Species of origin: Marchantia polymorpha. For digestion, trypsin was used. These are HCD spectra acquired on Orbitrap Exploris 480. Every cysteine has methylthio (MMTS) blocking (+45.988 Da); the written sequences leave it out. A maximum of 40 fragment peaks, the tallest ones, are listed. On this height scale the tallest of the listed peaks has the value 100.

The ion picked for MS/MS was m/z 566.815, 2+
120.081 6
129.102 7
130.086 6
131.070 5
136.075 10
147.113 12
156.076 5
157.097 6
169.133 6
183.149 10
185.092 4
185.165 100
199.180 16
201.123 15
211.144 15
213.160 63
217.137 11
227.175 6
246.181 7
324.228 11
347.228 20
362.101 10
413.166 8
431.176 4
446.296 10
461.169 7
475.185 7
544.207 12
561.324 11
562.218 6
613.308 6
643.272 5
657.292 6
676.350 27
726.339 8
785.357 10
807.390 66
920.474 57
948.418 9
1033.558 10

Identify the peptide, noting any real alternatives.
VLIMDDVTVK [0.99]

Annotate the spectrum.
y1-H2O: 129.10
y1-NH3: 130.09
y1: 147.11
a2: 185.17
LI-CO internal: 199.18
VT internal: 201.12
b2: 213.16
LI internal: 227.18
y2: 246.18
y3: 347.23
MDD internal: 362.10
DDVT internal: 431.18
y4: 446.30
MDDV internal: 461.17
IMDD internal: 475.19
y5: 561.32
y6: 676.35
y7: 807.39
y8: 920.47
y9: 1033.56

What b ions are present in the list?
b2.

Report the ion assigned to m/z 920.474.
The signal at m/z 920.474 is annotated y8: the last 8 residues (IMDDVTVK), charge 1+.

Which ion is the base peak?
m/z 185.165 = a2; the first 2 residues (VL), charge 1+, minus CO.

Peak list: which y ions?
y1, y2, y3, y4, y5, y6, y7, y8 and y9.